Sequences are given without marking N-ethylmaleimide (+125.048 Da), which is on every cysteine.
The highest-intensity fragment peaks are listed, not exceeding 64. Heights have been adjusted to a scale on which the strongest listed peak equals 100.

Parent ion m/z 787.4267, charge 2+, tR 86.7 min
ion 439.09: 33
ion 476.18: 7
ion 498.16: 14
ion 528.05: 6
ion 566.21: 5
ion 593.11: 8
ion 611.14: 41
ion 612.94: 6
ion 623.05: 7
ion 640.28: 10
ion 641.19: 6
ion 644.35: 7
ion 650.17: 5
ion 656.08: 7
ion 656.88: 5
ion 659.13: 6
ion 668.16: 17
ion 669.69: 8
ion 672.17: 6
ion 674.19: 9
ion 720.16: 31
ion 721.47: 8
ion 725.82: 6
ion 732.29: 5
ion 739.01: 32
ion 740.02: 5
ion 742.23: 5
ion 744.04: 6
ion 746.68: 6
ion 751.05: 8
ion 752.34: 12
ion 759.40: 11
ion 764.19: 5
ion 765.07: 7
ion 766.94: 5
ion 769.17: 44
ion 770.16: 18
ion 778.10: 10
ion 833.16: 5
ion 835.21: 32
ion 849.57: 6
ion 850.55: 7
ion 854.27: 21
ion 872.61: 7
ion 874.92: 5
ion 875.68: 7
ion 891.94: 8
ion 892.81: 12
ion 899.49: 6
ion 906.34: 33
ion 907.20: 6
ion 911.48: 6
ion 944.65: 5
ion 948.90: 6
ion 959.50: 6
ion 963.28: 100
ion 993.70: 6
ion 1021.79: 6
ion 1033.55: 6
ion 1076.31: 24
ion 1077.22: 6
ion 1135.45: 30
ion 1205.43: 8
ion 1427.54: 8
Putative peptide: ALLAELGADPAIYEK - 99%
Elemental formula: C72H116N16O23 | Precursor error: -0.7 ppm | Intensity explained: 56% | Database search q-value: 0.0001 | Order taken from the database: L2-A4, A11-I12, Y13-E14
Assignments: 439.09 [y3+], 498.16 [b5+], 593.11 [b6-H2O+], 611.14 [b6+], 623.05 [y5+], 640.28 [a7+], 650.17 [b7-H2O+], 668.16 [b7+], 720.16 [y6+], 752.34 [y14++], 778.10 [precursor-H2O++], 835.21 [y7+], 854.27 [b9+], 906.34 [y8+], 907.20 [y8+ iso1], 963.28 [y9+], 1076.31 [y10+], 1077.22 [y10+ iso1], 1135.45 [b12+], 1205.43 [y11+], 1427.54 [b14+]

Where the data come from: Protease: trypsin. Acquisition details: instrument Orbitrap Fusion Lumos, fragmentation CID. Fragment masses are of low resolution, good to about 0.5 m/z.